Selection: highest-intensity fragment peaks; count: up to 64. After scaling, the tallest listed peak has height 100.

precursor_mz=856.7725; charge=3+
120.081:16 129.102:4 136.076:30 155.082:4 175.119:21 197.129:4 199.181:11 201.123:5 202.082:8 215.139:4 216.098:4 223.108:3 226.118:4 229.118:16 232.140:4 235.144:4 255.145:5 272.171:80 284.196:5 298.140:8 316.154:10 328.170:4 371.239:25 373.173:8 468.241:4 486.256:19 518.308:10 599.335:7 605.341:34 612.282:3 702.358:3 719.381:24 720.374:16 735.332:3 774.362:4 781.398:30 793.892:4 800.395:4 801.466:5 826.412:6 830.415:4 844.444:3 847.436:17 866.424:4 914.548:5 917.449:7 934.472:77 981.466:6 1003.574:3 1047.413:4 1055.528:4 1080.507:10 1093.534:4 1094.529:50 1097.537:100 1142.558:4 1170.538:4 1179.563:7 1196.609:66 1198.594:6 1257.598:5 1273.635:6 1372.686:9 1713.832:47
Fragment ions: 120.081 [Imm-F] | 136.076 [Imm-Y] | 175.119 [y_1] | 197.129 [internal VP] | 201.123 [a_2] | 202.082 [internal SN] | 215.139 [internal TL] | 216.098 [internal SQ] | 229.118 [b_2] | 255.145 [y_2-NH3] | 272.171 [y_2] | 284.196 [internal LGL] | 298.140 [b_3-H2O] | 316.154 [b_3] | 371.239 [y_3] | 373.173 [internal DSLG] | 468.241 [b_5-H2O] | 486.256 [b_5] | 518.308 [y_4] | 599.335 [b_6] | 605.341 [y_5] | 702.358 [y_6-NH3] | 719.381 [y_6] | 830.415 [y_7-NH3] | 844.444 [b_9] | 847.436 [y_7] | 917.449 [y_8-NH3] | 934.472 [y_8] | 1080.507 [y_9-NH3] | 1097.537 [y_9] | 1179.563 [y_10-NH3] | 1196.609 [y_10] | 1273.635 [b_13] | 1372.686 [b_14]
Leading candidate: IDSLGLGSTLDSNVVYSQNSFVPR (prob. 0.99)
Modifications: none
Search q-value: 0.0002
From protein: Apolipophorins (LOC408961, A0A7M7SQ18)
Protein's organism: Apis mellifera
Measured neutral mass: 2567.296 Da
Order not fixed by the main ion series: I1-D2, L4-G5, G7-T9, L10-N13

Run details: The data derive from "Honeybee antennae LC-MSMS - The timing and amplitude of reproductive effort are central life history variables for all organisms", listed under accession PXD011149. Derived from Apis mellifera. Enzymatic digestion was performed using trypsin. Instrument = Q Exactive.